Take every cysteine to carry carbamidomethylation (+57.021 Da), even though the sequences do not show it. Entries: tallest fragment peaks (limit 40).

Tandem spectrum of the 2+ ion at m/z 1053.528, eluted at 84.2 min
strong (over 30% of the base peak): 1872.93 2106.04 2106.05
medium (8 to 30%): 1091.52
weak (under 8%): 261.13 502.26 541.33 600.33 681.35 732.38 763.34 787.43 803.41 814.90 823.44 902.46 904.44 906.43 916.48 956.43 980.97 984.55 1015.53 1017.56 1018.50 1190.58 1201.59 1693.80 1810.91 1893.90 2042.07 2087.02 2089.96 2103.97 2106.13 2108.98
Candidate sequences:
* VLSLQDM[+15.9949]LVPGQEEAFWK (90%)
Formula: C96H148N22O29S; Intensity explained: 41%; Bonds covered: 6 of 17; Residues the ladder does not order: V1-L2, S3-L4, D6-M7, P10-K18
Explained peaks:
y9: 1091.52
y10: 1190.58
y14: 1693.80
y16: 1893.90
b5: 541.33
b7: 803.41
b8: 916.48
b9: 1015.53
parent: 2106.05

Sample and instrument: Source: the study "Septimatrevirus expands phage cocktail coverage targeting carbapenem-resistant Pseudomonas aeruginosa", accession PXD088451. Cleaved with trypsin. Instrument for these spectra: timsTOF HT.